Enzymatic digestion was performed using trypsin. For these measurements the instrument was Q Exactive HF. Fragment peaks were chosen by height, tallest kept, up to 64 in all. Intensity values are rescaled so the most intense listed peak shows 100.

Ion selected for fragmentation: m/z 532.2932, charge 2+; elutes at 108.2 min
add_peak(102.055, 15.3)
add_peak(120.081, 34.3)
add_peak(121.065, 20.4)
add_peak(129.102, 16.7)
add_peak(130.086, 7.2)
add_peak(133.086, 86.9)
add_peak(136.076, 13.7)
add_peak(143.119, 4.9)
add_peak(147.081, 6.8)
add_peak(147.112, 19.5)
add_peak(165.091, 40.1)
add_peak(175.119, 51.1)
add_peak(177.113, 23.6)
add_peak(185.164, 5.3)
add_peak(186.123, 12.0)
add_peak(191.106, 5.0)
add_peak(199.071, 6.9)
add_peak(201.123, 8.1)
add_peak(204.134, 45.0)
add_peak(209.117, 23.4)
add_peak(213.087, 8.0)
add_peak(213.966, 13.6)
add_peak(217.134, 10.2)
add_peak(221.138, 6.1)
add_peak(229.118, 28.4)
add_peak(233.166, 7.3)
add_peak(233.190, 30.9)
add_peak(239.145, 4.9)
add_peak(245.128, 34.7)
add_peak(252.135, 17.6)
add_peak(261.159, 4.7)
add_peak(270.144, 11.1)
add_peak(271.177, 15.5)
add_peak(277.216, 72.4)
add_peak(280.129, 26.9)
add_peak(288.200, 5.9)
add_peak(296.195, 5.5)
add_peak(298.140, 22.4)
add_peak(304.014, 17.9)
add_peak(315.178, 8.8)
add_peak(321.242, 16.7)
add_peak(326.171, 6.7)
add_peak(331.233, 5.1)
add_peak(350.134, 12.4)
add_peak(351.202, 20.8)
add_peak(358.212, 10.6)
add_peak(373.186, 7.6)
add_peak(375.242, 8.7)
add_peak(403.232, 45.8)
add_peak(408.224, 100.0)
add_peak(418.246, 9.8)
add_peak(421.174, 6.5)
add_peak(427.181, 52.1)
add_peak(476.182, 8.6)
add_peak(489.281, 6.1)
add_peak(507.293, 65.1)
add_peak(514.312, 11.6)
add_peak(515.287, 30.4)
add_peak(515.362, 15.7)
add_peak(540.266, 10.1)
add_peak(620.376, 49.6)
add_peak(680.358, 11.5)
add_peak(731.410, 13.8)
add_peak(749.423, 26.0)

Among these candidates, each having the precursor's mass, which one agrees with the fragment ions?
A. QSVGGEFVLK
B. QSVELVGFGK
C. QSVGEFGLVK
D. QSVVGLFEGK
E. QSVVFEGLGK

B

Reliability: 99%
Peak identities: Imm-E 102.055 | Imm-F 120.081 | y1-H2O 129.102 | y1-NH3 130.086 | y1 147.112 | y2-H2O 186.123 | b2-NH3 199.071 | y2 204.134 | b3-NH3 298.140 | y3 351.202 | y4 408.224 | b4-NH3 427.181 | y5 507.293 | b5-NH3 540.266 | y6 620.376 | y7-H2O 731.410 | y7 749.423